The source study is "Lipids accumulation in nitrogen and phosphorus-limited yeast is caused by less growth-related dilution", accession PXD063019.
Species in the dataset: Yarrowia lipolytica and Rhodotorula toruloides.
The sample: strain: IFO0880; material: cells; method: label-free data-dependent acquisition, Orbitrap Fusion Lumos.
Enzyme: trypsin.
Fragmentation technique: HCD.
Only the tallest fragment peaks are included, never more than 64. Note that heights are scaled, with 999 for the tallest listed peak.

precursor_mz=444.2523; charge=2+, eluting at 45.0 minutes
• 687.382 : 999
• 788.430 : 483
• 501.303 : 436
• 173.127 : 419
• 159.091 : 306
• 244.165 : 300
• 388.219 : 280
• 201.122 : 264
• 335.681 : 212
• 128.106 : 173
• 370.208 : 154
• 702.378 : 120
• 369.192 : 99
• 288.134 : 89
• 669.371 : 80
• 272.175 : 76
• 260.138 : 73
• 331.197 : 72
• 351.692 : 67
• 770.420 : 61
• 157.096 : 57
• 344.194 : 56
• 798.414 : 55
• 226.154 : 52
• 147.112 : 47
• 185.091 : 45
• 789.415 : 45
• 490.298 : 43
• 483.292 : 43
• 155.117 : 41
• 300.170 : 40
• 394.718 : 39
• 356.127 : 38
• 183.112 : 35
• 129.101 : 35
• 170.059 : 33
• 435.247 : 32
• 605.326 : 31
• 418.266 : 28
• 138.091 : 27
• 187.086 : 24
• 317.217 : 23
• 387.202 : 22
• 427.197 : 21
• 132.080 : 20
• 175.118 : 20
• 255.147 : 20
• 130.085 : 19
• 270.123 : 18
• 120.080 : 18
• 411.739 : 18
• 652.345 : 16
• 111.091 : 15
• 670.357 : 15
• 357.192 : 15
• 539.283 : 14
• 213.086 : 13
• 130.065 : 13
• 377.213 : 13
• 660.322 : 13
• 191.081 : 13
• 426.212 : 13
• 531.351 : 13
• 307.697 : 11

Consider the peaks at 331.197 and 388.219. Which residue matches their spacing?
A gap of 57.022 fits glycine (G), residue mass 57.021.

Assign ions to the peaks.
{"147.112": "y1 +K", "244.165": "y2 +P", "331.197": "y3 +S", "388.219": "y4 +G", "501.303": "y5 +L", "687.382": "y6 +W", "344.194": "y6(2+)", "788.430": "y7 +T", "394.718": "y7(2+)", "201.122": "b2 +VT", "387.202": "b3 +W", "129.101": "y1-H2O", "130.085": "y1-NH3", "226.154": "y2-H2O", "370.208": "y4-H2O", "483.292": "y5-H2O", "669.371": "y6-H2O", "670.357": "y6-NH3", "335.681": "y6-NH3(2+)", "770.420": "y7-H2O", "183.112": "b2-H2O", "369.192": "b3-H2O", "173.127": "a2", "435.247": "p-H2O(2+)", "157.096": "internal SP-CO", "185.091": "internal SP", "260.138": "internal TW-CO", "270.123": "internal TW-H2O", "272.175": "internal WL-CO", "288.134": "internal TW", "300.170": "internal WL", "357.192": "internal WLG", "159.091": "imm. W"}

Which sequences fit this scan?
VTWLGSPK
Chance of being right: 99%

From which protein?
glutamate--tRNA ligase (FGENESH: predicted gene_13.274, A0A0K3CNL8, Rhodotorula toruloides), residues 634 to 641.

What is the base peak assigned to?
The annotation at m/z 687.382 is y6, which stands for the last 6 residues (WLGSPK), charge 1+.

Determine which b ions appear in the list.
b2 and b3.